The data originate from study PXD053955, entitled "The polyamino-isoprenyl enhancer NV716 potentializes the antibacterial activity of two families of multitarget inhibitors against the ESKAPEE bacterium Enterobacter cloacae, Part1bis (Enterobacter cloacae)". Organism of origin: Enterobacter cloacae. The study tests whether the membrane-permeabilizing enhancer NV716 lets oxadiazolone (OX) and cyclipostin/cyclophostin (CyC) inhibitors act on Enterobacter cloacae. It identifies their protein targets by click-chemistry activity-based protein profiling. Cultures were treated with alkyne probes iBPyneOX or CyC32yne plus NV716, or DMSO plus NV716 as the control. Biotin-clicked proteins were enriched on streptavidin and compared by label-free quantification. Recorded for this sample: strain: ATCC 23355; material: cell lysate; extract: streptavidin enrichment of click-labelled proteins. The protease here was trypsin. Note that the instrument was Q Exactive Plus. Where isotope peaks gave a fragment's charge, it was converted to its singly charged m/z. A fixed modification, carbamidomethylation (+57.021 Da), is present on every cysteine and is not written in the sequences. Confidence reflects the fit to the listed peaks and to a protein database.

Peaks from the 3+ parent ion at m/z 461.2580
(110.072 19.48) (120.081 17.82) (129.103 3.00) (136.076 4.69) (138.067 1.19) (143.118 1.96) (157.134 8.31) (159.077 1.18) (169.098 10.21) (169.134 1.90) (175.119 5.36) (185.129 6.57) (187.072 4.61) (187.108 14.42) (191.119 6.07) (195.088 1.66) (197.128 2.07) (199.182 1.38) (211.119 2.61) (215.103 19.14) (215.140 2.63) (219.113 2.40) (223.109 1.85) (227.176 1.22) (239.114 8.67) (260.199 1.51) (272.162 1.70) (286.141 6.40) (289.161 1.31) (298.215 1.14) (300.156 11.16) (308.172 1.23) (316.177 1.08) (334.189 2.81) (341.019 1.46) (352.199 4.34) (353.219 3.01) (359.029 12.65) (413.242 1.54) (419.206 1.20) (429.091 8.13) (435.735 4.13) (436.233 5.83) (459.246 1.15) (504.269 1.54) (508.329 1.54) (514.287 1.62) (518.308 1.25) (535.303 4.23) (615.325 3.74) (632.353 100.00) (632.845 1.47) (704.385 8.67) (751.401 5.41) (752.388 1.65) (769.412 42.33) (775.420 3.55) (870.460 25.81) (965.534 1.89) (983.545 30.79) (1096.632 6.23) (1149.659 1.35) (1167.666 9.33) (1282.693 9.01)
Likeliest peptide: VDAILTHPVFNR, 99%
PTMs: none | Formula: C63H100N18O17 | Calculated mass: 1380.7514 Da | Mass error: +0.6 ppm | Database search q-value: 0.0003 | Protein match: Glycine dehydrogenase (decarboxylating) (gcvP, A0A7H8UD56) | Location: 470-481 | Organism: Enterobacter cloacae | Precursor neutral mass: 1380.752 Da | Order not shown by the fragments: none
Peak assignments: 110.072 -> Imm-H | 120.081 -> Imm-F | 157.134 -> int. AI-CO | 159.077 -> int. DA-CO | 169.134 -> int. PV-CO | 175.119 -> y1 | 185.129 -> int. AI | 187.072 -> int. DA | 187.108 -> a2 | 197.128 -> int. PV | 199.182 -> int. IL-CO | 211.119 -> int. TH-CO | 215.103 -> b2 | 215.140 -> int. LT | 227.176 -> int. IL | 239.114 -> int. TH | 286.141 -> b3 | 289.161 -> y2 | 298.215 -> int. AIL | 300.156 -> int. DAI | 334.189 -> int. HPV | 352.199 -> int. LTH | 413.242 -> int. DAIL | 419.206 -> y3-NH3 | 435.735 -> y7^2+ | 436.233 -> y3 | 535.303 -> y4 | 615.325 -> y5-NH3 | 632.353 -> y5 | 632.845 -> y11-H2O^2+ | 752.388 -> y6-NH3 | 769.412 -> y6 | 870.460 -> y7 | 965.534 -> y8-H2O | 983.545 -> y8 | 1096.632 -> y9 | 1149.659 -> y10-H2O | 1167.666 -> y10 | 1282.693 -> y11